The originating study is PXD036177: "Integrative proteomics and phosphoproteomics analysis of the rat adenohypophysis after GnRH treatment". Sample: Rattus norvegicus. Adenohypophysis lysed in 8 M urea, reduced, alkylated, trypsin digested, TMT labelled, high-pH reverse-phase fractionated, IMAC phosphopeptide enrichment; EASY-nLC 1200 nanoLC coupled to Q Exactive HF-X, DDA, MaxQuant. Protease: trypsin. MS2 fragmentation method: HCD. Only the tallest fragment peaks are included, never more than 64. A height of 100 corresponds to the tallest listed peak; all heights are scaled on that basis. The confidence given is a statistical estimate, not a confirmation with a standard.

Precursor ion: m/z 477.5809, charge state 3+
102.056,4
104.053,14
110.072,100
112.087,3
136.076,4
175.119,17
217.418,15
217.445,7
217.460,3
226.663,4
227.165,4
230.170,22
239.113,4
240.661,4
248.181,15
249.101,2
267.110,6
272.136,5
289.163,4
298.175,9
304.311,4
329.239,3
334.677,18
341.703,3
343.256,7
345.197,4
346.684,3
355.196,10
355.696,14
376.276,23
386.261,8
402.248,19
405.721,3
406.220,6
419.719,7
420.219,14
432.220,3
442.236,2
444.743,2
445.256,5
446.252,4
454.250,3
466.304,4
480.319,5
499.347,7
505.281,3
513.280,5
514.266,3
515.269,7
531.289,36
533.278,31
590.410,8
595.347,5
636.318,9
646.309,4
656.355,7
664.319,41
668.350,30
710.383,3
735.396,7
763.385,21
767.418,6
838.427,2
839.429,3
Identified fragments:
- y_1, 175.119
- y_2, 289.163
- y_3, 402.248
- y_4, 531.289
- y_5, 668.350
- y_5^2+, 334.677
- y_6, 767.418
- b_1, 345.197
- b_2, 446.252
- b_3, 533.278
- b_4, 664.319
- b_5, 763.385
- y_2-17, 272.136
- y_4-18, 513.280
- y_4-17, 514.266
- b_3-18, 515.269
- b_4-18, 646.309
- a_3, 505.281
- a_5, 735.396
- internal HE-28, 239.113
- internal HE-18, 249.101
- internal HE, 267.110
- imm E, 102.056
- imm M, 104.053
- imm H, 110.072
- imm R-17, 112.087
- tag ion, 230.170
Best match: (tmt)-DTSMVHELNR (99%)
Modified residues: a TMT 6/10/11-plex tag on the N-terminus
Matched intensity: 64%
Cleavages seen: 9 of 9
Observed mass: 1429.721 Da
Stretches of unproven order: none